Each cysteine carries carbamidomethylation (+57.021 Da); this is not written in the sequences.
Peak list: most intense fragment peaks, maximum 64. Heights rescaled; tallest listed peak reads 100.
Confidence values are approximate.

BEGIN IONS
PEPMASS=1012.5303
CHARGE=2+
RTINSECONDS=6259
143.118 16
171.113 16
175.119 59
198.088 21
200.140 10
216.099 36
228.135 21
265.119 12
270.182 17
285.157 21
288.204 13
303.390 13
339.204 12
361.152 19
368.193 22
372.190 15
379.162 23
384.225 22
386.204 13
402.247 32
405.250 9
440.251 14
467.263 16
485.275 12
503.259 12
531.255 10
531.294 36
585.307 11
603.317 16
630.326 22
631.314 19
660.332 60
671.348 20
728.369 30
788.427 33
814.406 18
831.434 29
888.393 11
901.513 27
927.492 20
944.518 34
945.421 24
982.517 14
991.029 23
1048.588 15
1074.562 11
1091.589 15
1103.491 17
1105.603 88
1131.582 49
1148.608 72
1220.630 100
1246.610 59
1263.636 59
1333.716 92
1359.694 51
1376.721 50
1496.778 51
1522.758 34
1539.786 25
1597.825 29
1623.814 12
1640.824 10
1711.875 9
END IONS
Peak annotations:
mz,ion
1148.608,y9+
660.332,y5+
1263.636,y10+
1246.610,y10-NH3+
175.119,y1+
1359.694,y11-NH3+
1376.721,y11+
1131.582,y9-NH3+
531.294,y4+
216.099,int. NT
1522.758,y12-NH3+
944.518,y7+
402.247,y3+
831.434,y6+
1539.786,y12+
379.162,int. NTY
630.326,b6-H2O+
384.225,b4+
198.088,int. NT-H2O
285.157,int. GIN
228.135,int. IN
927.492,y7-NH3+
631.314,b6-NH3+
361.152,int. NTY-H2O
814.406,y6-NH3+
270.182,b3+
467.263,b5-H2O+
143.118,int. GI-CO
171.113,int. GI
1091.589,y8+
288.204,y2+
386.204,int. GINT
1623.814,y13-NH3+
485.275,b5+
265.119,int. TY
1074.562,y8-NH3+
1640.824,y13+
200.140,int. IN-CO
Putative peptide: VGINTYLDGFLK(+43.01)EENIR
Certainty: strong
Monoisotopic mass: 2023.0375 Da
Cleavages seen: 14 of 16
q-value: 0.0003

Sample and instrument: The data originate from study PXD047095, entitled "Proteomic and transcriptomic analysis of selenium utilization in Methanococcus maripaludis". The sample was prepared from Methanococcus maripaludis. Sample details: strain: JJ (DSM 2067); genome: CP026606; material: cells; medium: McSe medium. Digestion: trypsin. For these measurements the instrument was Q Exactive and fragmentation was done by HCD.